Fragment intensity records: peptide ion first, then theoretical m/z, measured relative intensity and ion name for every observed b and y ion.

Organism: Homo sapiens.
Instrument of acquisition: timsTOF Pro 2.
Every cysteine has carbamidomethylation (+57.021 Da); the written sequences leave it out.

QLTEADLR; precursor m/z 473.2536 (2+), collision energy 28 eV
288.203,"56" y2;
343.198,"28" b3;
403.230,"26" y3;
474.267,"38" y4;
603.310,"51" y5;
658.304,"5" b6;
704.357,"100" y6;
771.388,"18" b7;
817.441,"16" y7

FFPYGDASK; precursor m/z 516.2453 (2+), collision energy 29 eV
295.144,"5" b2;
420.209,"10" y4;
477.230,"33" y5;
555.260,"11" b4;
640.294,"23" y6;
737.346,"100" y7;
884.415,"6" y8

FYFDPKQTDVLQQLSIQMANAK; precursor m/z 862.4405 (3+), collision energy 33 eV
332.193,"12" y3;
403.230,"16" y4;
458.207,"5" b3;
534.270,"26" y5;
552.298,"22" y10^2+;
573.234,"14" b4;
616.327,"11" y11^2+;
621.295,"36" b10^2+;
662.329,"5" y6;
672.869,"13" y12^2+;
677.838,"32" b11^2+;
741.867,"29" b12^2+;
775.413,"17" y7;
798.382,"19" b6;
805.896,"37" b13^2+;
862.438,"83" b14^2+;
862.445,"100" y8;
905.954,"28" b15^2+;
926.441,"17" b7;
958.517,"11" y17^2+;
962.496,"24" b16^2+;
975.529,"35" y9;
1007.044,"24" y18^2+;
1026.526,"26" b17^2+;
1027.488,"4" b8;
1064.557,"36" y19^2+;
1092.046,"22" b18^2+;
1103.588,"25" y10;
1127.564,"27" b19^2+;
1138.091,"49" y20^2+;
1142.515,"39" b9;
1184.586,"24" b20^2+;
1220.104,"17" b21^2+;
1231.646,"26" y11;
1241.584,"11" b10;
1354.668,"22" b11;
1482.726,"9" b12

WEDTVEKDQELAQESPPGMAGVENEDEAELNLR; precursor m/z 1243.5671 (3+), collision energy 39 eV
402.246,"62" y3;
515.330,"21" y4;
532.204,"10" b4;
760.315,"29" b6;
894.900,"28" b15^2+;
922.428,"40" y17^2+;
943.426,"44" b16^2+;
959.479,"44" y8;
970.955,"40" y18^2+;
1078.992,"57" y20^2+;
1085.984,"100" b19^2+;
1088.522,"36" y9;
1131.495,"43" b9;
1143.021,"46" y21^2+;
1150.013,"53" b21^2+;
1178.540,"63" y22^2+;
1199.547,"21" b22^2+;
1202.565,"25" y10;
1264.068,"25" b23^2+

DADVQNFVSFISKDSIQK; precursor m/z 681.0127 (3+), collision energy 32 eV
302.098,"100" b3;
401.167,"75" b4;
459.766,"54" y8^2+;
475.287,"45" y4;
529.225,"38" b5;
576.817,"49" y10^2+;
626.351,"56" y11^2+;
643.268,"7" b6;
699.885,"50" y12^2+;
718.409,"38" y6;
756.906,"76" y13^2+;
790.337,"15" b7;
805.441,"35" y7;
820.936,"43" y14^2+;
870.470,"89" y15^2+;
889.405,"16" b8;
918.525,"48" y8;
927.983,"93" y16^2+;
1065.594,"66" y9;
1152.626,"42" y10;
1251.694,"21" y11;
1323.622,"7" b12;
1512.806,"18" y13

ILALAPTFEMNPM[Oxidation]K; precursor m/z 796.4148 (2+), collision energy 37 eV
227.175,"21" b2;
294.148,"21" y2;
298.213,"100" b3;
391.201,"29" y3;
411.297,"45" b4;
482.334,"83" b5;
505.244,"23" y4;
579.386,"10" b6;
636.284,"25" y5;
680.434,"8" b7;
765.327,"4" y6;
827.503,"37" b8;
912.395,"17" y7;
956.545,"12" b9;
1013.443,"19" y8;
1087.586,"18" b10;
1110.496,"73" y9;
1181.533,"27" y10;
1201.629,"22" b11;
1294.617,"12" y11;
1365.654,"13" y12

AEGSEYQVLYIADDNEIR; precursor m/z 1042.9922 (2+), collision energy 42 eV
288.203,"17" y2;
474.183,"25" b5;
531.289,"29" y4;
637.246,"6" b6;
646.315,"33" y5;
761.342,"72" y6;
765.305,"55" b7;
832.380,"100" y7;
864.373,"44" b8;
945.464,"62" y8;
977.457,"42" b9;
1108.527,"23" y9;
1140.521,"32" b10;
1221.611,"56" y10;
1253.605,"30" b11;
1320.679,"14" y11;
1324.642,"29" b12;
1439.669,"14" b13;
1448.738,"6" y12;
1611.801,"24" y13

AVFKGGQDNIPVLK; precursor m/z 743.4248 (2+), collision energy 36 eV
456.318,"100" y4;
503.298,"58" b5;
569.402,"66" y5;
688.378,"27" b7;
917.448,"82" b9;
1030.532,"57" b10;
1040.573,"61" y10;
1168.668,"59" y11

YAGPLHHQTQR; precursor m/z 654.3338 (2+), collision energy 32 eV
404.225,"61" y3;
502.266,"77" b5;
532.284,"32" y4;
639.325,"100" b6;
669.343,"84" y5;
776.384,"43" b7;
806.402,"95" y6;
904.442,"13" b8;
919.486,"85" y7;
1005.490,"15" b9;
1073.560,"15" y9

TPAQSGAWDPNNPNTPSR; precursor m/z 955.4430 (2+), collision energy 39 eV
359.204,"51" y3;
398.203,"73" b4;
460.251,"43" y4;
485.235,"52" b5;
542.257,"62" b6;
613.294,"32" b7;
671.347,"16" y6;
799.373,"62" b8;
914.400,"100" b9;
996.486,"76" y9;
1111.513,"51" y10;
1239.539,"13" b12;
1297.592,"75" y11;
1368.629,"13" y12;
1425.651,"52" y13

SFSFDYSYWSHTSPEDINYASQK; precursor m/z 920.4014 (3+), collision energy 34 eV
322.140,"40" b3;
469.208,"67" b4;
584.235,"69" b5;
596.304,"48" y5;
710.347,"60" y6;
745.350,"92" y13^2+;
747.298,"55" b6;
754.810,"69" b12^2+;
788.866,"55" y14^2+;
798.326,"80" b13^2+;
963.437,"76" y16^2+;
1006.953,"99" y17^2+;
1088.484,"62" y18^2+;
1145.998,"70" y19^2+;
1164.553,"76" y10;
1199.500,"62" b20^2+;
1219.532,"43" y20^2+;
1263.048,"100" y21^2+

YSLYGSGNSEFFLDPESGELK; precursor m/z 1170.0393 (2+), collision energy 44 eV
364.187,"100" b3;
527.250,"47" b4;
584.271,"100" b5;
662.336,"53" y6;
671.304,"45" b6;
759.388,"88" y7;
842.368,"57" b8;
874.415,"20" y8;
929.400,"65" b9;
987.499,"90" y9;
1205.511,"90" b11

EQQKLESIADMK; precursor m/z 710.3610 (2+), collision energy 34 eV
258.108,"69" b2;
278.153,"52" y2;
386.167,"69" b3;
393.180,"100" y3;
464.217,"89" y4;
514.262,"65" b4;
577.301,"59" y5;
627.346,"26" b5;
664.333,"45" y6;
756.389,"62" b6;
793.376,"60" y7;
843.421,"67" b7;
906.460,"44" y8;
956.505,"31" b8;
1034.555,"30" y9;
1142.569,"14" b10;
1162.614,"66" y10;
1273.609,"30" b11

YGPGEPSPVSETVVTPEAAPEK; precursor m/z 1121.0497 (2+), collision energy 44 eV
373.208,"45" y3;
444.245,"86" y4;
504.209,"48" b5;
515.282,"100" y5;
688.294,"13" b7;
741.378,"56" y7;
842.425,"38" y8;
884.415,"10" b9;
941.494,"66" y9;
1100.490,"59" b11